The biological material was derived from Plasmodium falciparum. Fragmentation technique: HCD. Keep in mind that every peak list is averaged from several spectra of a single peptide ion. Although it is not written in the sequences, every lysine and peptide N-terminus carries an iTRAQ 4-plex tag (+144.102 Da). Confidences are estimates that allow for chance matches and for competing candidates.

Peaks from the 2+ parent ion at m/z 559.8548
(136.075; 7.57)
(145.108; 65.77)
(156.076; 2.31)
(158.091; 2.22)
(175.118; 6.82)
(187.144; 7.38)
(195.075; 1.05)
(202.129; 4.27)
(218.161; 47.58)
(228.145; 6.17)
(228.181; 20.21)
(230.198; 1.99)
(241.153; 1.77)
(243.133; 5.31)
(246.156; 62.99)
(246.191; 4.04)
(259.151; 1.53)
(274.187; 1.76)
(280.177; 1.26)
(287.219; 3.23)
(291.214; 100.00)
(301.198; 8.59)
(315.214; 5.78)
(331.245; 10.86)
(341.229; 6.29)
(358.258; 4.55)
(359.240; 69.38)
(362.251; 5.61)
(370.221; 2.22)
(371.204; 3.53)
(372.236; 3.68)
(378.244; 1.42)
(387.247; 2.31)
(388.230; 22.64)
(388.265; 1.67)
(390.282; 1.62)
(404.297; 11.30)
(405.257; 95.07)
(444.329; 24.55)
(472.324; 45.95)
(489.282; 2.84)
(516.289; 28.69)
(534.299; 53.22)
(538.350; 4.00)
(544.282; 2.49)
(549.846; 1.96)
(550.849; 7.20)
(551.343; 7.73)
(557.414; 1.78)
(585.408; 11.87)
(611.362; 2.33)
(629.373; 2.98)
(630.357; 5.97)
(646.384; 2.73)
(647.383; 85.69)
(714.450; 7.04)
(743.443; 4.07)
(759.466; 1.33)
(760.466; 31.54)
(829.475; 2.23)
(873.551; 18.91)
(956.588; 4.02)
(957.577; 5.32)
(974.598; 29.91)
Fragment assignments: 291.214 -> y1; 405.257 -> y2; 534.299 -> y3; 647.383 -> y4; 760.466 -> y5; 873.551 -> y6; 246.156 -> b1; 359.240 -> b2; 472.324 -> b3; 585.408 -> b4; 714.450 -> b5; 274.187 -> y1-17; 387.247 -> y2-18; 388.230 -> y2-17; 516.289 -> y3-18; 629.373 -> y4-18; 630.357 -> y4-17; 743.443 -> y5-17; 341.229 -> b2-18; 218.161 -> a1; 331.245 -> a2; 444.329 -> a3; 557.414 -> a4; 550.849 -> prec-18(2+); 551.343 -> prec-17(2+); 243.133 -> internal LE; 145.108 -> cleaved tag
Rank 1: TLILENK
Confidence: secure, 99%
Modified residues: only the fixed ones
Calculated mass: 1117.6950 Da
Backbone bonds with an ion: 6 of 6
From protein: Falcilysin (FLN, Q76NL8)
Location: 764-770
Taxon: Plasmodium falciparum
Stretches of unproven order: none